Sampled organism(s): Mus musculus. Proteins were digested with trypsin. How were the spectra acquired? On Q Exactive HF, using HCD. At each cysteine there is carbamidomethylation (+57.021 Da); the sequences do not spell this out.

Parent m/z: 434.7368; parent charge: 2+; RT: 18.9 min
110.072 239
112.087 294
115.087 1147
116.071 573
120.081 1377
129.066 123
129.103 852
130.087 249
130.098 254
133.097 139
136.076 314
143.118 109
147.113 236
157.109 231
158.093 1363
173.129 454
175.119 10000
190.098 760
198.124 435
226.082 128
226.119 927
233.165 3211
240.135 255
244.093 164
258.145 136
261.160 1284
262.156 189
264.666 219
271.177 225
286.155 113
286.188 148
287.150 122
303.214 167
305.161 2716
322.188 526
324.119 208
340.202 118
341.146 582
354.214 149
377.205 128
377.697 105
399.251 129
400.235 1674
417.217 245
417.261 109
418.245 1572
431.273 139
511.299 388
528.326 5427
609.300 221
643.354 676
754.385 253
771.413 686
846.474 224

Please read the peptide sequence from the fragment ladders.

The neutral mass calculated from the precursor m/z 434.7368 and charge 2+ is 867.459 Da.

y ions read from the C-terminal end; the starting point is water plus a proton (19.018):
y1 175.119: +156.101 = R
y2 303.214: +128.095 = K
y3 431.273: +128.059 = Q
y4 528.326: +97.053 = P
y5 643.354: +115.028 = D
y6 771.413: +128.059 = Q
The whole peptide (MH+) lies 97.05 above the last y ion, matching P

b ions, from the N-terminus, starting at a proton (1.007):
b2 226.119: +225.112 = tentatively P + Q, order unknown
b3 341.146: +115.027 = D

With a calculated mass of 867.456 Da, PQDPQKR is the matched peptide.

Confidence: 99%
Labelled peaks: 175.119: y1, 528.326: y4, 158.093: y1-NH3, 226.119: b2, 771.413: y6, 643.354: y5, 341.146: b3, 198.124: a2, 511.299: y4-NH3, 112.087: imm R-NH3, 754.385: y6-NH3, 157.109: y1-H2O, 264.666: y4 2+, 324.119: b3-NH3, 303.214: y2, 244.093: int. QD, 354.214: int. PQK, 286.188: y2-NH3, 431.273: y3, 377.205: y6-H2O 2+, 377.697: y6-NH3 2+